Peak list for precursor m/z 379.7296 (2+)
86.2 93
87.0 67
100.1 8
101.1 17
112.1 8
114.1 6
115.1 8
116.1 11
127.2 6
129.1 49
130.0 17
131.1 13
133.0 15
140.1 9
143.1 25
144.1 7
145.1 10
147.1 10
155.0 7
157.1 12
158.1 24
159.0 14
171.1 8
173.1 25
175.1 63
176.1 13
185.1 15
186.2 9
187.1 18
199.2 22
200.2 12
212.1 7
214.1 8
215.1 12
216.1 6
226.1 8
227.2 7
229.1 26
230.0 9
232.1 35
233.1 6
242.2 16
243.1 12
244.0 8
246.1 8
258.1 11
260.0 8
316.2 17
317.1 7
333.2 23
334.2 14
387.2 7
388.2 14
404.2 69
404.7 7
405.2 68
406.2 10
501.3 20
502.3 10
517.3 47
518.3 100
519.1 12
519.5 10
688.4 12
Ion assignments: no assignments
Peptide call: not identified
Observed mass: 757.445 Da

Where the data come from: The specimen is from Mus musculus. Proteolysis: trypsin. Fragment masses are of low resolution, good to about 0.5 m/z.